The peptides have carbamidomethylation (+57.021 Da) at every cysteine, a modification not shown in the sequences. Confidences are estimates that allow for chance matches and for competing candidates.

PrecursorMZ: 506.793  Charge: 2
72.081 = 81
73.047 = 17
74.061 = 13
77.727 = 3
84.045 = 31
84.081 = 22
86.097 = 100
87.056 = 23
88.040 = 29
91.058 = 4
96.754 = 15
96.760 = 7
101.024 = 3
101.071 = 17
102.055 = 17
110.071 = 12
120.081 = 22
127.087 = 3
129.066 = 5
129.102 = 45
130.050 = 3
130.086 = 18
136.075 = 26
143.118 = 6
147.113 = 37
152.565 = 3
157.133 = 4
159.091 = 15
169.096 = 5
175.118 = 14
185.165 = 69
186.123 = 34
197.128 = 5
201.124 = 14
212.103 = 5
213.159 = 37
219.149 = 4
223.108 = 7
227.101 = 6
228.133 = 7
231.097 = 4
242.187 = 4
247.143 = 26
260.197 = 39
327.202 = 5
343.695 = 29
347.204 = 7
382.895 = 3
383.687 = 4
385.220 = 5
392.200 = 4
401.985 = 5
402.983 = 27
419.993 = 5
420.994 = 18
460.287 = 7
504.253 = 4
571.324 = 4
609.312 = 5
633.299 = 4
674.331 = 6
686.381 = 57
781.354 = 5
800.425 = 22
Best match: VLNPEIATR (very likely, 95%)
Elemental formula: C44H77N13O14 | Calculated monoisotopic mass: 1011.5713 Da | Cleavages seen: 5 of 8 | Observed mass: 1011.571 Da | Residues the ladder does not order: V1-L2, P4-E5, A7-T8
Explained peaks: 72.081 [immonium V] | 74.061 [immonium T] | 84.045 [immonium E-H2O] | 86.097 [immonium L/I] | 87.056 [immonium N] | 102.055 [immonium E] | 175.118 [y1] | 185.165 [a2] | 213.159 [b2] | 327.202 [b3] | 343.695 [y6++] | 347.204 [y3] | 392.200 [y7-NH3++] | 460.287 [y4] | 571.324 [y5-H2O] | 686.381 [y6] | 800.425 [y7]

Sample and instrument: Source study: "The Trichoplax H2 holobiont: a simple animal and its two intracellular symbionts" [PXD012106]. The specimen is from Trichoplax sp. H2. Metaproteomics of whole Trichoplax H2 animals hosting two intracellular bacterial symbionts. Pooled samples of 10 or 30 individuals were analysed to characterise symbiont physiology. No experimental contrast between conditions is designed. Sample conditions: material: whole animals. The proteins had been digested by trypsin. Acquired on Q Exactive with HCD.